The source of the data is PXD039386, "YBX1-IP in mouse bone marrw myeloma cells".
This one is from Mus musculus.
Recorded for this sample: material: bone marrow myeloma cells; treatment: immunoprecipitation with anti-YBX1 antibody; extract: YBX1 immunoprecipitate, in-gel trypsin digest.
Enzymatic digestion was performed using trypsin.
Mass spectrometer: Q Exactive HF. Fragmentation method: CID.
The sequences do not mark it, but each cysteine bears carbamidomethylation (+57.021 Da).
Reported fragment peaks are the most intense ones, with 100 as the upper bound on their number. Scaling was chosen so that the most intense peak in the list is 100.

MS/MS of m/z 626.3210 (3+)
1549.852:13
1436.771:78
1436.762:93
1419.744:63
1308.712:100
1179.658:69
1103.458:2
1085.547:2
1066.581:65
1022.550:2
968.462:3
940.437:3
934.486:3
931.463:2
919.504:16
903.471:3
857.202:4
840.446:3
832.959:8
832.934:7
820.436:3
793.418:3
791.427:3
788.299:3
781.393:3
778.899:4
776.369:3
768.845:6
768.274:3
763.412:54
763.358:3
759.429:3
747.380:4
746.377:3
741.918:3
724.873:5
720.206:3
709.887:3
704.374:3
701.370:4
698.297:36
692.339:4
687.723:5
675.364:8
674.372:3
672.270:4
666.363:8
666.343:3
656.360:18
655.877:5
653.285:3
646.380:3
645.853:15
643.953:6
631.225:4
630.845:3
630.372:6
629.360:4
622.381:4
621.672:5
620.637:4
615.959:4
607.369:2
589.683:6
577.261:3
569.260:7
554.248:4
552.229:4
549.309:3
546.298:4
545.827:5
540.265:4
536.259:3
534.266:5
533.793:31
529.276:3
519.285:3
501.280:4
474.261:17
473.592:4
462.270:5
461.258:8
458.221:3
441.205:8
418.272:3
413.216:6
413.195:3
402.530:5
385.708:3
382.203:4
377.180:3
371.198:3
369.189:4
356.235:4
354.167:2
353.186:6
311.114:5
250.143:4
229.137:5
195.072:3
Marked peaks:
ion	m/z
y4	462.270
y5 +G	519.285
y6 +F	666.363
y7 +P	763.412
y7²⁺	382.203
y8 +R	919.504
y9 +F	1066.581
y9²⁺	533.793
y10 +L	1179.658
y11 +E	1308.712
y12 +Q	1436.762
y13 +L	1549.852
y14²⁺ +D	832.934
b4	441.205
b5 +Q	569.260
b6 +E	698.297
y5-H2O	501.280
y7-NH3	746.377
y11-H2O²⁺	645.853
y12-NH3	1419.744
y12-H2O²⁺	709.887
b5-NH3	552.229
b8-H2O	940.437
precursor-NH3³⁺	620.637
Top candidate: [Glu->pyro-Glu]-ETDLQELFRPFGSISR, probability 0.75
Measured neutral mass: 1875.941 Da